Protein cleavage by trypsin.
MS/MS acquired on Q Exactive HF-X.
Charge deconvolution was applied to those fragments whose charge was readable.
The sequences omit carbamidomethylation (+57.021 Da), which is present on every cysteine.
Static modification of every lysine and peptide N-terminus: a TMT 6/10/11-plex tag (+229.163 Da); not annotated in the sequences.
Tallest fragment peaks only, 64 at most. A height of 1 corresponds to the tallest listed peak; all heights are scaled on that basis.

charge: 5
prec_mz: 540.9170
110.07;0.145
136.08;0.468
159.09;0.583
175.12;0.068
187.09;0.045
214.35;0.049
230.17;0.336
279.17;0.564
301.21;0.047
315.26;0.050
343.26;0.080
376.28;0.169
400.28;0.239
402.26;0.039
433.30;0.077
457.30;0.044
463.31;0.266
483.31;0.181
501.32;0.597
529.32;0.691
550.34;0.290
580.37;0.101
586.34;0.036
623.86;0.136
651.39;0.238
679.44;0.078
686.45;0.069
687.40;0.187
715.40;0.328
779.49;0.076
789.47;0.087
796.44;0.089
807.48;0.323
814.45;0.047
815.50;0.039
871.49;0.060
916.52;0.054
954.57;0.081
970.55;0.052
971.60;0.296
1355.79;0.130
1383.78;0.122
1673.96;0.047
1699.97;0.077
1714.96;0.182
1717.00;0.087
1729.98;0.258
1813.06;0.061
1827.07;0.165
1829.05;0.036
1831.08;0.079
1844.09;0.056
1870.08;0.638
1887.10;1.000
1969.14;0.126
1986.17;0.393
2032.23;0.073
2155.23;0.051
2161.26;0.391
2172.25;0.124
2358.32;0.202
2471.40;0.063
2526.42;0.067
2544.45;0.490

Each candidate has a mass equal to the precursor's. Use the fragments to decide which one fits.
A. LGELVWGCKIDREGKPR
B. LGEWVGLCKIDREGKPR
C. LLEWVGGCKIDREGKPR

Answer: B, LGEWVGLCKIDREGKPR. For the b and y ions, the match counts are 12 for A, 15 for B and 9 for C.

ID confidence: 0.99
Fragment ions:
| m/z | ion |
|---|---|
| 1887.10 | y12 |
| 529.32 | b3 |
| 1870.08 | y12-NH3 |
| 501.32 | a3 |
| 159.09 | immonium W |
| 1986.17 | y13 |
| 230.17 | whole tag |
| 715.40 | b4 |
| 971.60 | y6 |
| 1729.98 | b11 |
| 400.28 | b2 |
| 2358.32 | y16 |
| 687.40 | a4 |
| 1969.14 | y13-NH3 |
| 2172.25 | y14 |
| 1717.00 | y10 |
| 954.57 | y6-NH3 |
| 343.26 | b1 |
| 1699.97 | y10-NH3 |
| 686.45 | y4 |
| 175.12 | y1 |
| 1813.06 | y11-NH3 |
| 871.49 | b6 |
| 2155.23 | y14-NH3 |
| 315.26 | a1 |
| 815.50 | y5 |